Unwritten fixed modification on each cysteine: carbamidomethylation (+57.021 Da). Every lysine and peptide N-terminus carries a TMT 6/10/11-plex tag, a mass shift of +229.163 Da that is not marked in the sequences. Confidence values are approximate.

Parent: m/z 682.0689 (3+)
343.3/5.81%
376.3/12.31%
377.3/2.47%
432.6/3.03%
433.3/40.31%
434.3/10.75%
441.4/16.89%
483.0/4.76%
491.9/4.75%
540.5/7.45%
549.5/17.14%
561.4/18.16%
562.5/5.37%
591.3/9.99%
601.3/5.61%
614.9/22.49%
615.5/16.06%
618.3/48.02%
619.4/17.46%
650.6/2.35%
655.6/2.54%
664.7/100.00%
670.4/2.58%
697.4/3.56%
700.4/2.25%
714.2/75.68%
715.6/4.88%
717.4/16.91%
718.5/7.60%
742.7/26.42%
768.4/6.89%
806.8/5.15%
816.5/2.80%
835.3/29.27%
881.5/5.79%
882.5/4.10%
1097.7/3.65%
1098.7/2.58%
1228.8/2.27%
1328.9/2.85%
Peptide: LPSGLAITDMVVGQGK (firm, 99%)
Modified residues: only the fixed ones
Calculated monoisotopic mass: 2043.1804 Da
Cleavages seen: 12 of 15
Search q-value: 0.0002
Source protein: peptidylprolyl isomerase (PAPYR_4128, A0ABQ8USL5)
Measured neutral mass: 2043.185 Da
Stretches of unproven order: P2-L5
Fragment matches:
343.3	b1
376.3	y1
377.3	y1 isotope
433.3	y2
434.3	y2 isotope
441.4	b7++
483.0	b8-H2O++
491.9	b8++
540.5	b9-H2O++
549.5	b9++
561.4	y3
562.5	y3 isotope
601.3	y4-NH3
614.9	b10++
618.3	y4
619.4	y4 isotope
655.6	b11-H2O++
664.7	b11++
697.4	b5
700.4	y5-NH3
714.2	b12++
717.4	y5
718.5	y5 isotope
742.7	b13++
768.4	b6
816.5	y6
835.3	b15++
881.5	b7
882.5	b7 isotope
1097.7	b9
1098.7	b9 isotope
1228.8	b10

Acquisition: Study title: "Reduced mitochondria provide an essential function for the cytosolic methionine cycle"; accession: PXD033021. Species of origin: Paratrimastix pyriformis. Experimental condition: material: cells; tmt channels: differential centrifugation subcellular fractions (LOPIT). The peptides result from digestion with trypsin. The spectra come from Orbitrap Fusion, and fragmentation was by CID. Fragment m/z values are accurate only to about 0.5.